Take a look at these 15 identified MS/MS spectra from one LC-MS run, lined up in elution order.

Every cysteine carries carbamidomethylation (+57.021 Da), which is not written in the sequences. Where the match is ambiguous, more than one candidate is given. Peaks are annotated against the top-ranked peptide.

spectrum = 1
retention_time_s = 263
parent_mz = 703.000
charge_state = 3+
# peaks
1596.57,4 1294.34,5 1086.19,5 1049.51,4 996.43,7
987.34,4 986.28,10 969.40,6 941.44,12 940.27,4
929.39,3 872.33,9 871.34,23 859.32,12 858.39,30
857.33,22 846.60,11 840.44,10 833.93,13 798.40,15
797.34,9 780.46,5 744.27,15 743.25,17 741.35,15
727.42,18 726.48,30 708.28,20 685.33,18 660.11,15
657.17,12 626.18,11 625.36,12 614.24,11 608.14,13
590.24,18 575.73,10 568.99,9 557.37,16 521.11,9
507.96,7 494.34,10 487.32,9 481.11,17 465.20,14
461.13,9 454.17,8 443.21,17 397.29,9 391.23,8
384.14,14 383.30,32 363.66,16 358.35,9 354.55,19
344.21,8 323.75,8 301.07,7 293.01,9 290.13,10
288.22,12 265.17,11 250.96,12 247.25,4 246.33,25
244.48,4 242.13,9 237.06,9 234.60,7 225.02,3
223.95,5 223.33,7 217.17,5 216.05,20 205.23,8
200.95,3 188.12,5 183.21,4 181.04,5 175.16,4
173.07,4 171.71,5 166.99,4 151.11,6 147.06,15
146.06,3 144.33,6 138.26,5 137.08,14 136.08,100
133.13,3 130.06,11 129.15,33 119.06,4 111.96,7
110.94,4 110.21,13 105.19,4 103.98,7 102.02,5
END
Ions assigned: 103.98 (M immonium); 110.21 (H immonium); 129.15 (y1-H2O); 136.08 (Y immonium); 147.06 (y1); 188.12 (a2); 216.05 (b2); 246.33 (y2); 344.21 (b3); 383.30 (y3); 443.21 (b4); 557.37 (b5); 575.73 (y9++); 614.24 (b6); 625.36 (y5); 708.28 (y6-H2O); 726.48 (y6); 727.42 (y6 iso1); 743.25 (b7); 797.34 (b8-NH3); 840.44 (y7-NH3); 857.33 (y7); 871.34 (b9); 872.33 (b9 iso1); 969.40 (y8-NH3); 986.28 (y8); 987.34 (y8 iso1); 1596.57 (b15)
Possible peptides: {"KSQVNGEAGSYEMTNQHVK": "99%"}
Formula: C87H139N27O32S; Share of listed intensity explained: 44%

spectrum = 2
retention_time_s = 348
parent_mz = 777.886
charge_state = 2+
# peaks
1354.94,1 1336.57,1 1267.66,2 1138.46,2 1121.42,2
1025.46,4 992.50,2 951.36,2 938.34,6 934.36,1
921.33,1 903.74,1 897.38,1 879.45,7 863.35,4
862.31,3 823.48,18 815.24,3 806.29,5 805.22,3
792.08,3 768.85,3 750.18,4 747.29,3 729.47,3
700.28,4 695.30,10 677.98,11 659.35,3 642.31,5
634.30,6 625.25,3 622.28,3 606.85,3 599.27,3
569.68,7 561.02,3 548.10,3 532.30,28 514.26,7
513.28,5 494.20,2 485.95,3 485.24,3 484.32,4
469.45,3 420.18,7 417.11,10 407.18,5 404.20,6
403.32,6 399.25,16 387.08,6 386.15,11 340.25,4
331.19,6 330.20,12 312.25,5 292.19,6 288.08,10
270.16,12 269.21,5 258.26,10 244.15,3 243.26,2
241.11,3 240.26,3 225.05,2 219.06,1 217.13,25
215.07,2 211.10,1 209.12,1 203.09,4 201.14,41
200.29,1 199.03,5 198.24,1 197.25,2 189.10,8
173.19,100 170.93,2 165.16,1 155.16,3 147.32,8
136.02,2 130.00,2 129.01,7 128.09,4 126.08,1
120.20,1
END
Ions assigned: 129.01 (y1-H2O); 173.19 (a2); 201.14 (b2); 258.26 (y2-H2O); 270.16 (b3-H2O); 288.08 (b3); 386.15 (y3-H2O); 399.25 (b4-H2O); 404.20 (y3); 417.11 (b4); 514.26 (y4-H2O); 532.30 (y4); 599.27 (b6-H2O); 634.30 (y10++); 677.98 (y11++); 695.30 (y5); 768.85 (p-H2O++); 806.29 (y6-NH3); 823.48 (y6); 938.34 (y7); 1025.46 (y8); 1138.46 (y9)
Possible peptides: {"SISELSDQYKQEK": "99%"}
Formula: C66H107N17O26; Share of listed intensity explained: 56%

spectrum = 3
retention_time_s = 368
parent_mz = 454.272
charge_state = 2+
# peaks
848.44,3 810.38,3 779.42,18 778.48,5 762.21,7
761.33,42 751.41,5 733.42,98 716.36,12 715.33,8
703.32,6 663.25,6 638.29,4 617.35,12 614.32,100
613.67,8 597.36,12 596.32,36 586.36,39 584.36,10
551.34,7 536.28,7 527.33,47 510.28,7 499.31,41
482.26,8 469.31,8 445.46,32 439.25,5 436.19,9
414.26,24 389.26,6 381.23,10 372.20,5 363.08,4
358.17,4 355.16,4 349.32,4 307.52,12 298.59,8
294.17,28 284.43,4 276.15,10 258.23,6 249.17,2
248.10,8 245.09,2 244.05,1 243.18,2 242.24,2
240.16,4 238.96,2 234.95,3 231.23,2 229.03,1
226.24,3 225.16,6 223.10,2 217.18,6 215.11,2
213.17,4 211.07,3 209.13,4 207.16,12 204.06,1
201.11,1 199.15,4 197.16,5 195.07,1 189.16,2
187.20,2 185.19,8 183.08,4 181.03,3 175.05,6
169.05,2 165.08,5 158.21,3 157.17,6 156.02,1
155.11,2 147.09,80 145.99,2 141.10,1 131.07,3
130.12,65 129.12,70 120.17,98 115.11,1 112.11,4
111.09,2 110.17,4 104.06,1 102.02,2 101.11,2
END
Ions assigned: 101.11 (a1); 120.17 (F immonium); 129.12 (y1-H2O); 147.09 (y1); 276.15 (y2-H2O); 294.17 (y2); 381.23 (y3 or b3-NH3); 445.46 (p-H2O++); 527.33 (b4); 596.32 (b5-H2O); 614.32 (b5); 761.33 (b6); 762.21 (b6 iso1); 779.42 (y6)
Possible peptides: {"KRLESFK": "95%"}
Formula: C41H70N12O11; Share of listed intensity explained: 49%

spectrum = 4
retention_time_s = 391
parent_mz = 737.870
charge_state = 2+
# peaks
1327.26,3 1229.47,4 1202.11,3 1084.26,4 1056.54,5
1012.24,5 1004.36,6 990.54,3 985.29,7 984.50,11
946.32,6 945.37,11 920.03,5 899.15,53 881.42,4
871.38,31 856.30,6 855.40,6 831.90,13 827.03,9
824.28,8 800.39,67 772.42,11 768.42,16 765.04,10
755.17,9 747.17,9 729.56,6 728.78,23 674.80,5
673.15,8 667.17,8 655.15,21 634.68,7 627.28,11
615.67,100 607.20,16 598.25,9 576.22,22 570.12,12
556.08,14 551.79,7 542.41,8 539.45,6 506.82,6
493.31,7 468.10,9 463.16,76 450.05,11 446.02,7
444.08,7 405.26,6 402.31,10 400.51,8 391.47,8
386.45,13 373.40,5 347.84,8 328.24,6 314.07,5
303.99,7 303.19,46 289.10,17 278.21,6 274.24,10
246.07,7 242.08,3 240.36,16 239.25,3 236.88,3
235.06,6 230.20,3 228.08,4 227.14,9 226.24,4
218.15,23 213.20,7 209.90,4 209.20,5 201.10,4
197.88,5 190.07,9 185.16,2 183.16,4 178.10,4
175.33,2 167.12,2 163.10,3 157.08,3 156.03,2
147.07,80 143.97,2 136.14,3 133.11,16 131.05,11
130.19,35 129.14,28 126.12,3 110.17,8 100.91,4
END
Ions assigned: 129.14 (y1-H2O); 147.07 (y1); 227.14 (b2-H2O); 246.07 (y2); 303.19 (y3); 463.16 (y4); 570.12 (b5-NH3); 576.22 (y5); 615.67 (y11++ or b11++); 673.15 (y12++ or a6); 728.78 (p-H2O++); 800.39 (b7); 871.38 (y8-NH3 or a8); 881.42 (b8-H2O); 899.15 (b8); 945.37 (y9); 946.32 (y9 iso1); 1229.47 (b11)
Possible peptides: {"EDERGNVVLCGVK": "99%"}
Formula: C60H103N19O22S; Share of listed intensity explained: 48%

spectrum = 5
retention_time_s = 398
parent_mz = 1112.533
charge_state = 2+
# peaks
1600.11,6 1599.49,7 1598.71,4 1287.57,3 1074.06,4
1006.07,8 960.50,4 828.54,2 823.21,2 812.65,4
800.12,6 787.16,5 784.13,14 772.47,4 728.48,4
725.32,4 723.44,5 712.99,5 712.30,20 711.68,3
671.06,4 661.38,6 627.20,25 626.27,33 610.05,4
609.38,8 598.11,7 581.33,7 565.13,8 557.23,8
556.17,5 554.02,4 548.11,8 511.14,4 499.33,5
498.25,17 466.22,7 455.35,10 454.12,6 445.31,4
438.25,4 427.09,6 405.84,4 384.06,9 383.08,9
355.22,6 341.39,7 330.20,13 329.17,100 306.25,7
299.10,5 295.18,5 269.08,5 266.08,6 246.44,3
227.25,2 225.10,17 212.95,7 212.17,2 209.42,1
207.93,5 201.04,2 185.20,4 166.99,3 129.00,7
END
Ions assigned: 329.17 (y3); 427.09 (y4-NH3); 454.12 (b4); 511.14 (b5); 557.23 (y5); 609.38 (b6-NH3); 626.27 (b6); 723.44 (b7); 1598.71 (y20)
Possible peptides: {"KPDLGDPGTGAAAGGGGSSGGLDGPR": "90%"}
Formula: C90H146N30O36; Share of listed intensity explained: 33%

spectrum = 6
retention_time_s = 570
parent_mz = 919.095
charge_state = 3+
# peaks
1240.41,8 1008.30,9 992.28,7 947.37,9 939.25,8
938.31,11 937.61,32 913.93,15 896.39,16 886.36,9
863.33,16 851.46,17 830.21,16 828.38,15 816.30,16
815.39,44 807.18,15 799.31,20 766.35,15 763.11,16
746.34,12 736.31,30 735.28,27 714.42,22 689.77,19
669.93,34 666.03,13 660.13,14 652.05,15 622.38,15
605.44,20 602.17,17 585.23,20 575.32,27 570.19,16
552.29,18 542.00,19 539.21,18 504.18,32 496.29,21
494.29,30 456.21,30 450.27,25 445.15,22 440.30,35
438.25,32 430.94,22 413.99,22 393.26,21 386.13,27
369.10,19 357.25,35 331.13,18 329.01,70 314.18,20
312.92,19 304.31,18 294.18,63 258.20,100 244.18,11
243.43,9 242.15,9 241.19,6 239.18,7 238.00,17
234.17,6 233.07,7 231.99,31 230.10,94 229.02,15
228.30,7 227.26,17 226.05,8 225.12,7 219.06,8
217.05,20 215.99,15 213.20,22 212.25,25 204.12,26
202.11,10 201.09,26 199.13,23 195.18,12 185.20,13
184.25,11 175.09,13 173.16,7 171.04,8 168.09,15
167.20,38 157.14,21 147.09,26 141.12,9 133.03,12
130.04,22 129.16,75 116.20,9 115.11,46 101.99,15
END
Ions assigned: 101.99 (a1); 115.11 (b2++); 129.16 (y1-H2O); 147.09 (y1); 201.09 (a2); 229.02 (b2); 294.18 (y2); 357.25 (b3); 393.26 (y3); 438.25 (b4-H2O); 456.21 (b4); 494.29 (y4); 585.23 (b5); 622.38 (y5); 735.28 (y6); 937.61 (y8)
Possible peptides: {"EVKVEQNSEPCAGSSSESDLQTVFK": "99%"}
Formula: C114H183N31O46S; Share of listed intensity explained: 24%

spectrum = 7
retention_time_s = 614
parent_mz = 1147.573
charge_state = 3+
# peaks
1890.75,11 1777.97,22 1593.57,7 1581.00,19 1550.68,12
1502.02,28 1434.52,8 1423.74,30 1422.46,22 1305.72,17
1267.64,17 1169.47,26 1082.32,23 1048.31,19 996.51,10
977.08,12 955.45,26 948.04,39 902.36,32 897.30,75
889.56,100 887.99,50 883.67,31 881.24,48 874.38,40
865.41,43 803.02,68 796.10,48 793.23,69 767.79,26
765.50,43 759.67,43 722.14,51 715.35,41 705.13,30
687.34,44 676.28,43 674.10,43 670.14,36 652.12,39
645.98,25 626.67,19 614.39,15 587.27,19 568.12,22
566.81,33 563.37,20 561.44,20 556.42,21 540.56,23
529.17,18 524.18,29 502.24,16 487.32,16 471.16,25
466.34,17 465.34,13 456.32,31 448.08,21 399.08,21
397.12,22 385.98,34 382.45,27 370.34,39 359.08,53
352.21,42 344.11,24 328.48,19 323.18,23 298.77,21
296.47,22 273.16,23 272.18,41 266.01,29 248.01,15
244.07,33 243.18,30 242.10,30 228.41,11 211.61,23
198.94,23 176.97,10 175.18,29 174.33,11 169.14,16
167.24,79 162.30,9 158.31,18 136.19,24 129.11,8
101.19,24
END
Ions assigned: 175.18 (y1); 272.18 (y2); 344.11 (y6++ or b7-H2O++); 385.98 (y3); 471.16 (b5); 556.42 (y5); 568.12 (b6); 676.28 (b14++); 687.34 (y6); 705.13 (b7); 881.24 (b28+++); 889.56 (b19++); 897.30 (y8); 996.51 (b10); 1082.32 (y10); 1169.47 (y11); 1422.46 (y14); 1550.68 (y15); 1890.75 (b20)
Possible peptides: {"GMQGPPHPHGIQGGPGSQGIQGPVSQGPLMGLNPR": "90%"}
Formula: C147H234N48O44S2; Share of listed intensity explained: 24%

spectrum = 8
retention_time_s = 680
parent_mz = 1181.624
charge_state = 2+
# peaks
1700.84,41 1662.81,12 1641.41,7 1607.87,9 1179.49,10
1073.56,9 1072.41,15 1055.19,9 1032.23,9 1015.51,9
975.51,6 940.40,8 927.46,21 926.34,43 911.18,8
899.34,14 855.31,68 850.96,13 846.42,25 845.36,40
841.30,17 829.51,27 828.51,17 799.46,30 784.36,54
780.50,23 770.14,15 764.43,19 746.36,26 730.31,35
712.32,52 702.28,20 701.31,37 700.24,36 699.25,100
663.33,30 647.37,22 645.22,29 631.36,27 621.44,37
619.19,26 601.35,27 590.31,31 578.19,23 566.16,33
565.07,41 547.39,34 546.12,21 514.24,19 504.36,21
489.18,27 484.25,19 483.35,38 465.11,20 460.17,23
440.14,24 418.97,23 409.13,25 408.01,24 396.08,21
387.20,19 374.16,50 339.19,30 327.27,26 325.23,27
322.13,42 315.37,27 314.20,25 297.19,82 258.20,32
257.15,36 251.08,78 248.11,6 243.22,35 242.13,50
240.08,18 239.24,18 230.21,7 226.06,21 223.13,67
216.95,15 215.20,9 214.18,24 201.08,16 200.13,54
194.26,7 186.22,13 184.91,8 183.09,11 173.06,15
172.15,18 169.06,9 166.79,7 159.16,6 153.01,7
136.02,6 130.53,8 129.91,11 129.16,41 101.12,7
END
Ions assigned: 129.16 (y1-H2O); 136.02 (Y immonium); 159.16 (W immonium); 223.13 (a2); 251.08 (b2); 257.15 (y2-H2O); 322.13 (b3); 374.16 (y3); 489.18 (y4); 546.12 (b5-H2O); 590.31 (y5); 645.22 (b6-H2O); 663.33 (b6); 746.36 (b7-H2O); 764.43 (b7); 845.36 (b8-H2O); 975.51 (y9); 1072.41 (y10); 1073.56 (y10 iso1)
Possible peptides: {"SYAQNVTVWIKPSGLQTDVQK": "90%"}
Formula: C106H168N28O33; Share of listed intensity explained: 23%

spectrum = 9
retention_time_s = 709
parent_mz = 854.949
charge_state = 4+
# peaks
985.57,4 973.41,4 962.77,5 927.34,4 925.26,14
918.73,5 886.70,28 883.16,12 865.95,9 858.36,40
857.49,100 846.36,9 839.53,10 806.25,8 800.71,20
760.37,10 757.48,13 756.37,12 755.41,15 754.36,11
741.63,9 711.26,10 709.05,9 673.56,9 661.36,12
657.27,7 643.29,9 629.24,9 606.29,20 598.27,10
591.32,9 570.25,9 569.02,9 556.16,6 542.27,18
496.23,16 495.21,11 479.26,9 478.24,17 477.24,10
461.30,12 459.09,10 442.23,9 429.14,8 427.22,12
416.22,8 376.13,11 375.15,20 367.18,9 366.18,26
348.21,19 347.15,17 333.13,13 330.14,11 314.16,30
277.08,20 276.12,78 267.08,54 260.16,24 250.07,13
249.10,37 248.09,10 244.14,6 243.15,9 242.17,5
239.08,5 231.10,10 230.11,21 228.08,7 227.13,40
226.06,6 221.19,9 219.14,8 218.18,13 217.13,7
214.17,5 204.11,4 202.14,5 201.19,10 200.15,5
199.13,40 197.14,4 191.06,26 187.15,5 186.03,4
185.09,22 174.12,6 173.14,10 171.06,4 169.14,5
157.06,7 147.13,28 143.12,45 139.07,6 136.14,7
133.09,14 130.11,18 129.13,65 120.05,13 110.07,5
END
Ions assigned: 120.05 (F immonium); 129.13 (y1-H2O); 147.13 (y1); 191.06 (a2); 242.17 (y2-H2O); 243.15 (y2-NH3); 260.16 (y2); 416.22 (y4); 427.22 (b4-H2O); 661.36 (y7); 673.56 (b13++ or y14++); 760.37 (y8 or b7); 839.53 (y9-H2O); 857.49 (y9); 858.36 (y9 iso1); 886.70 (y28+++ or b27+++); 985.57 (y10)
Possible peptides: {"SMPESLDSPTSGRPGVTSLTAAAAFKPVGSTGVIK": "90%"}
Formula: C148H246N40O50S; Share of listed intensity explained: 27%

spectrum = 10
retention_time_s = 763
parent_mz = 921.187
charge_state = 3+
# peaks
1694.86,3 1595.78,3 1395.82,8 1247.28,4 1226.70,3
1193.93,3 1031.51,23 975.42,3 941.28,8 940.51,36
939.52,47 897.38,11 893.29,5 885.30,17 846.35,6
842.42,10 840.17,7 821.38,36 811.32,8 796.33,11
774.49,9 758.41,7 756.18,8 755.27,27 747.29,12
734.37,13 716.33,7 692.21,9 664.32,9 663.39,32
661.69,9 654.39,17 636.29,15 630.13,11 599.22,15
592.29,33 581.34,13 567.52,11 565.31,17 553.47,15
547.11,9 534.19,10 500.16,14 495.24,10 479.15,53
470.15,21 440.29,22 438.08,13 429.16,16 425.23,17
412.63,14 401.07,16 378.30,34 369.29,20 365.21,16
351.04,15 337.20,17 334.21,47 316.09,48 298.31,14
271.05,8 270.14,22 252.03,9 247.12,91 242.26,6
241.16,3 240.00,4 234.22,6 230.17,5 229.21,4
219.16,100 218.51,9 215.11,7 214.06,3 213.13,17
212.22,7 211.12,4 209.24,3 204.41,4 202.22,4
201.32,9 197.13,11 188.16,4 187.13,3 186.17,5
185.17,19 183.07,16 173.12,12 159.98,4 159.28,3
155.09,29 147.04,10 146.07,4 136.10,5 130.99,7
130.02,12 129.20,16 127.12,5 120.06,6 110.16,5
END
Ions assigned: 185.17 (a2); 213.13 (b2); 242.26 (a3); 252.03 (b3-H2O); 270.14 (b3); 378.30 (y6++); 470.15 (y8++); 581.34 (b6-H2O); 599.22 (b6); 692.21 (y13++); 734.37 (b14++); 755.27 (y6); 756.18 (y6 iso1); 842.42 (y7); 939.52 (y8); 940.51 (y8 iso1)
Possible peptides: {"VLGDTLLTKPVEISADGLPSPNQLKR": "90%"}
Formula: C122H209N33O39; Share of listed intensity explained: 21%

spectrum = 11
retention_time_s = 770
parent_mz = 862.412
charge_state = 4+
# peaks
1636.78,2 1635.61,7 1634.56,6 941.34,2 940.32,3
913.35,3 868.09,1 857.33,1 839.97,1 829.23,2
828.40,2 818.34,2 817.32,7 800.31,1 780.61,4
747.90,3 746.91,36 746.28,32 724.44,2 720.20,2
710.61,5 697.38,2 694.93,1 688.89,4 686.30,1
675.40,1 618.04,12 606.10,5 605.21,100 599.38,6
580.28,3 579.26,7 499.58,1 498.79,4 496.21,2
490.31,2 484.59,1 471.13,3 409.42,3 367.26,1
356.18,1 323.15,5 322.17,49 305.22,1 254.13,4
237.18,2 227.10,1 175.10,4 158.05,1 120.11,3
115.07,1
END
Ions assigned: 120.11 (F immonium); 175.10 (y1); 322.17 (y2 or b3); 409.42 (y7++); 580.28 (b5); 605.21 (y15+++ or y5-H2O); 618.04 (y10++); 720.20 (y6); 780.61 (y13++); 817.32 (y7); 818.34 (y7 iso1); 1634.56 (b14); 1635.61 (b14 iso1)
Possible peptides: {"[Gln->pyro-Glu]-QLPEEDLREAPEEDPRLPDNFRPPGEDFR": "90%"}
Formula: C150H224N42O52; Share of listed intensity explained: 56%

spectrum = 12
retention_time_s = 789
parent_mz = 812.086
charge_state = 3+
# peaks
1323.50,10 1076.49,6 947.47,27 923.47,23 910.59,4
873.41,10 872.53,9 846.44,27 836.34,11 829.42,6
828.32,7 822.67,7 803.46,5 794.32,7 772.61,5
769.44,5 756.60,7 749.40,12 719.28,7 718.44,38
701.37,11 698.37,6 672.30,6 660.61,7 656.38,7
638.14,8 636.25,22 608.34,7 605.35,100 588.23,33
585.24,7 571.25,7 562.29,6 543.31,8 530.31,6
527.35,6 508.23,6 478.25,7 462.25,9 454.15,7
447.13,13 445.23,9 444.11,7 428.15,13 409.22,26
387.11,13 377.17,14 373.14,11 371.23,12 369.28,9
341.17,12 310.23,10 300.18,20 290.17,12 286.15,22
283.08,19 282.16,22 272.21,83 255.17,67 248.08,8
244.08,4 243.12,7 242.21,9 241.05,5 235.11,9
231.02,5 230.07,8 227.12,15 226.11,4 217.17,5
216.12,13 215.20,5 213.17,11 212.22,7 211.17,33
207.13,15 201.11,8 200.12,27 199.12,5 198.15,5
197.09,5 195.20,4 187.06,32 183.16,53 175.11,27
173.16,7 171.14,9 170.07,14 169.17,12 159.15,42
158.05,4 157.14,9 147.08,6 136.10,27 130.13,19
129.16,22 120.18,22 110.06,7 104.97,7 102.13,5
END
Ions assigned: 157.14 (y1-H2O); 159.15 (a2); 175.11 (y1); 187.06 (b2); 272.21 (b6++); 286.15 (b3); 373.14 (b4); 377.17 (y3); 454.15 (b5-H2O); 462.25 (y8++); 543.31 (b6); 562.29 (y10++); 585.24 (b11++); 636.25 (y5); 749.40 (y6); 836.34 (y7); 923.47 (y8)
Possible peptides: {"GEVSVALKEQQAAVTSSIMQAMR": "99%"}
Formula: C101H176N30O35S2; Share of listed intensity explained: 24%

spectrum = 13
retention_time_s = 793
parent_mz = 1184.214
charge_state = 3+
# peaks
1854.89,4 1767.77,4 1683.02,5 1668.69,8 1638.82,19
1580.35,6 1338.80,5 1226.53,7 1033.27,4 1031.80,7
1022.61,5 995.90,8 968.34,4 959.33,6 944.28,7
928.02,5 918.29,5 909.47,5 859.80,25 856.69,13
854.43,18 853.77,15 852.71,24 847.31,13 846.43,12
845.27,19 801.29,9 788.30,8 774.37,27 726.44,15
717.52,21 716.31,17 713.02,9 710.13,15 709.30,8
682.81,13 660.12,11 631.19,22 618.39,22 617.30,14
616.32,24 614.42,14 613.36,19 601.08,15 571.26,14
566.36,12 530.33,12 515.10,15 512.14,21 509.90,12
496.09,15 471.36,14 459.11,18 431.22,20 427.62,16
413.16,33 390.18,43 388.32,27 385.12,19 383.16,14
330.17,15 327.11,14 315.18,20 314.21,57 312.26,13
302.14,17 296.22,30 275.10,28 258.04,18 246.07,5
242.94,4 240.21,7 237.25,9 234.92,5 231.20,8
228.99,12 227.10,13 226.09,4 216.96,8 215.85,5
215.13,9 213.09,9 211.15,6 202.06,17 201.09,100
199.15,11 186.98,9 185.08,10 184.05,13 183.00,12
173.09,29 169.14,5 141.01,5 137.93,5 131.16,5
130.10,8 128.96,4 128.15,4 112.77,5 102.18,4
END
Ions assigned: 173.09 (a2); 183.00 (b2-H2O); 201.09 (b2); 383.16 (b4-H2O); 390.18 (y3); 613.36 (y12++ or b6-H2O); 618.39 (y5); 631.19 (b6); 717.52 (y6); 774.37 (y7); 845.27 (y8); 846.43 (y8 iso1)
Possible peptides: {"AEAEDDVEIGGTEIVTESEYTSGHSVAGVLDQSR": "90%"}
Formula: C147H232N40O62; Share of listed intensity explained: 24%

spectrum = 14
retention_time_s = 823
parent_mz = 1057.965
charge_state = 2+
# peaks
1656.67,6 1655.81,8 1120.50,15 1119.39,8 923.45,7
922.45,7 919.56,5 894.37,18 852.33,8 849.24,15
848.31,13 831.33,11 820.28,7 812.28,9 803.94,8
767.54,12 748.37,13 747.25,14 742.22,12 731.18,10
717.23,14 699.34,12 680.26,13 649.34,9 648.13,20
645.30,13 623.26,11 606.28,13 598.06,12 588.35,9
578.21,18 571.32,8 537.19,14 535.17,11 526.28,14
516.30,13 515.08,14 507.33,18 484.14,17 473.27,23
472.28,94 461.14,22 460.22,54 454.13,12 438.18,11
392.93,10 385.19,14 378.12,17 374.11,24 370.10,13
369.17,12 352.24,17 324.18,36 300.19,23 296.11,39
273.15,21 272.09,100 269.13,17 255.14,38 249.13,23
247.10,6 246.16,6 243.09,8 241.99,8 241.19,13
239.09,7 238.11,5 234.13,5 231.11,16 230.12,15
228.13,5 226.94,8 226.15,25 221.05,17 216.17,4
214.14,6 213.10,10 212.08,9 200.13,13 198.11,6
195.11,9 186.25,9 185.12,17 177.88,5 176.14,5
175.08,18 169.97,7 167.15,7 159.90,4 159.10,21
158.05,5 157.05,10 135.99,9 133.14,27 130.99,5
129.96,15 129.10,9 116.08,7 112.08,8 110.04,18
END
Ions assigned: 135.99 (Y immonium); 157.05 (y1-H2O); 175.08 (y1); 255.14 (y2-NH3); 272.09 (y2 or a2); 300.19 (b2); 385.19 (y3); 460.22 (b3); 461.14 (b3 iso1); 472.28 (y4); 473.27 (y4 iso1); 623.26 (b4); 747.25 (y6); 894.37 (y7); 1119.39 (y9); 1655.81 (y13); 1656.67 (y13 iso1)
Possible peptides: {"WLCYCNVPQFCDSLPR": "99%"}
Formula: C93H135N25O26S3; Share of listed intensity explained: 32%

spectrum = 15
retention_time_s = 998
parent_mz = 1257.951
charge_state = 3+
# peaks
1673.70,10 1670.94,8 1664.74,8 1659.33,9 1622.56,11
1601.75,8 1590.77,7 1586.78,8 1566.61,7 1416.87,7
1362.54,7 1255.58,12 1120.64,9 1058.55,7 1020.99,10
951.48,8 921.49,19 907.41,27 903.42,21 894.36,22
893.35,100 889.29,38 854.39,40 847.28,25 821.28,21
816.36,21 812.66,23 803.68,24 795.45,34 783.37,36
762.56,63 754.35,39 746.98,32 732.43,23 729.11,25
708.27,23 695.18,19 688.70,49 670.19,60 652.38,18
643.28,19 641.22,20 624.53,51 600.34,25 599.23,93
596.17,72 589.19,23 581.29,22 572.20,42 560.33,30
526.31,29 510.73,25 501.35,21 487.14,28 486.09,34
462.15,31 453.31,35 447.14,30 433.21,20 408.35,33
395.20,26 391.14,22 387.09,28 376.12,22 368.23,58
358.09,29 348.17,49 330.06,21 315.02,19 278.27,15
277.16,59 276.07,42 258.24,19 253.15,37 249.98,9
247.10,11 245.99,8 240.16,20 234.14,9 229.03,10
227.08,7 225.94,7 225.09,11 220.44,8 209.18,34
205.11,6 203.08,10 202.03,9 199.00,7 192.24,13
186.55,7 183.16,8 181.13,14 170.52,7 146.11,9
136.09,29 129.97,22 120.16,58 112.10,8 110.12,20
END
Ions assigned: 110.12 (H immonium); 120.16 (F immonium); 136.09 (Y immonium); 276.07 (y2); 277.16 (b2); 391.14 (y3); 433.21 (b3); 462.15 (y4); 510.73 (b8++); 560.33 (b9++); 581.29 (y5-H2O); 599.23 (y5); 600.34 (y5 iso1); 670.19 (y6); 688.70 (b11++); 762.56 (b12++); 783.37 (y7); 854.39 (y8); 889.29 (b7-H2O); 907.41 (b7); 1590.77 (y14)
Possible peptides: {"EFREEESLVEQFVFEALVIYMESLALAHADEK": "99%"}
Formula: C171H259N39O55S; Share of listed intensity explained: 33%

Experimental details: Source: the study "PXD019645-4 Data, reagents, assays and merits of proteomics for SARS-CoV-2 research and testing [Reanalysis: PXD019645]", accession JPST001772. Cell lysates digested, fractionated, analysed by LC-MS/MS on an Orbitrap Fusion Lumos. Proteins were digested with trypsin. Instrument: Orbitrap Fusion Lumos. Fragment masses are of low resolution, good to about 0.5 m/z.